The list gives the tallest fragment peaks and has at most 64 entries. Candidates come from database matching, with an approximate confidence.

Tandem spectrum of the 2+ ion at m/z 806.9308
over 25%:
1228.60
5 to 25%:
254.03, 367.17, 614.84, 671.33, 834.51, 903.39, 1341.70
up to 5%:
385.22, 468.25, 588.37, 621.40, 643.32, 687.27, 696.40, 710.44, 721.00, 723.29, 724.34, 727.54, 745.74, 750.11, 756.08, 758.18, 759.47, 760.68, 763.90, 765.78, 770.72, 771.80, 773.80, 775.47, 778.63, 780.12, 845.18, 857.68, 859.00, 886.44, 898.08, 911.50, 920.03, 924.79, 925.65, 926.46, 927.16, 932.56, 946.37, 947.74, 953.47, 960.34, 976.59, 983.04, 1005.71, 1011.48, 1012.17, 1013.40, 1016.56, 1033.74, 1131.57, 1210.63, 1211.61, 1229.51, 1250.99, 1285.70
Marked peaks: [(588.37, "y5"), (687.27, "y6 +V"), (903.39, "y8 +TD"), (1016.56, "y9 +L"), (1131.57, "y10 +D"), (1228.60, "y11 +P"), (614.84, "y11++"), (1341.70, "y12 +I"), (671.33, "y12++"), (710.44, "b6"), (926.46, "b8 +TD"), (254.03, "b2-H2O"), (367.17, "b3-H2O"), (1229.51, "y11 13C")]
Suggested sequence: [Carbamidomethyl]-ITIPDLTDVNAIDR, probability 60%
Precursor neutral mass: 1611.847 Da

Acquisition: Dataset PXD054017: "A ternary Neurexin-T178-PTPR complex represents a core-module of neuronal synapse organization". Species listed for the study: Mus musculus and Rattus norvegicus. The proteins underwent trypsin digestion. MS2 resolution: low (0.5 m/z tolerance).